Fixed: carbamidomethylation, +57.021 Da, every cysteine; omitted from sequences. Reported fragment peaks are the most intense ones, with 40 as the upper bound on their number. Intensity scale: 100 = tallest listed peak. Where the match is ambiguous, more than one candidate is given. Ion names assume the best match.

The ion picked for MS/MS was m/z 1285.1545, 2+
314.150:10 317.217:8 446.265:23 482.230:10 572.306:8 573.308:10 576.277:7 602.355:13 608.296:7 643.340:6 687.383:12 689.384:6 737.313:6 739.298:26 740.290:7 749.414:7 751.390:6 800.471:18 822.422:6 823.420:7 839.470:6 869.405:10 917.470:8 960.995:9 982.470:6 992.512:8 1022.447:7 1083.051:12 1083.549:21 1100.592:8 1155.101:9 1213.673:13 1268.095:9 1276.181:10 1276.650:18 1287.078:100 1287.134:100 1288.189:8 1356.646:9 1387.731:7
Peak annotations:
- 317.217: y3+
- 446.265: y4+
- 602.355: y6+
- 749.414: y7+
- 992.512: y9+
- 1356.646: y12+
- 1155.101: y20++
- 687.383: b6+
- 800.471: b7+
- 1100.592: b9+
- 1213.673: b10+
- 1083.549: b9-NH3+
- 1276.650: prec-NH3++
- 314.150: int(QGQ)
Proposed sequence: IFIQGQIWNINSYDQFGVELGK
Estimated confidence: strong
Modified residues: none
Mass error: -2.7 ppm
Share of listed intensity explained: 31%
Bonds covered: 10 of 21
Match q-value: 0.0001
Precursor neutral mass: 2568.294 Da

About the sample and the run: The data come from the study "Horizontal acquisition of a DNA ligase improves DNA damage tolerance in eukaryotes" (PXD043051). Organism(s): Adineta vaga. Proteins were proteolysed with trypsin. Acquisition instrument: timsTOF Pro.